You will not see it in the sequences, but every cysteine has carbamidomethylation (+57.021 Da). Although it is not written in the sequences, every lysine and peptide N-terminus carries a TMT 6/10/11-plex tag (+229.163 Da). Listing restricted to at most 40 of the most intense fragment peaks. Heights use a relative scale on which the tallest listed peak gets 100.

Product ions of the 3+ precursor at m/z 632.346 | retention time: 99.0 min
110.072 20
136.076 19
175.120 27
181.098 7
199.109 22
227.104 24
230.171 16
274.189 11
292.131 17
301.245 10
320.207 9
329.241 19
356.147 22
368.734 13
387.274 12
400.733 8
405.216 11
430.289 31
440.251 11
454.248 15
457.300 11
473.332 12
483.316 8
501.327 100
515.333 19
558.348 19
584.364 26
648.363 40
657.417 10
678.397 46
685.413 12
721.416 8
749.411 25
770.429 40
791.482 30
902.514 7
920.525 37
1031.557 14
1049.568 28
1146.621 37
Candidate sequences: {"VTAM[+15.9949]TPEELYQIVR": "confident, 99%"}
PTMs: oxidation on M4 | Elemental formula: C81[13C]4H140N19[15N]O26S | Species: Desulfitobacterium hafniense | Precursor neutral mass: 1894.016 Da | Order not fixed by the main ion series: none
Identified fragments: Y immonium at 136.076, y1 at 175.120, internal TP-H2O at 181.098, internal TP at 199.109, internal PE at 227.104, whole tag at 230.171, y2 at 274.189, internal YQ at 292.131, a1 at 301.245, b1 at 329.241, internal PEE at 356.147, y3 at 387.274, internal LYQ at 405.216, b2 at 430.289, a3 at 473.332, b3-H2O at 483.316, b3 at 501.327, y4 at 515.333, b4-CH4SO at 584.364, b4 at 648.363, y5 at 678.397, b5-CH4SO at 685.413, a5 at 721.416, b5 at 749.411, y6 at 791.482, y7-H2O at 902.514, y7 at 920.525, y8-H2O at 1031.557, y8 at 1049.568, y9 at 1146.621

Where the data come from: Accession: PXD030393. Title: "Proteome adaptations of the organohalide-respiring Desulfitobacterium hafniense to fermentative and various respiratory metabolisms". Sample: Desulfitobacterium hafniense DCB-2. Conditions of this sample: strain: DCB-2; material: cells; extract: OFF-Gel peptide fraction; fraction: 02. The enzyme used for digestion was trypsin. The measurements used Orbitrap Fusion Lumos as the mass spectrometer and HCD for fragmentation.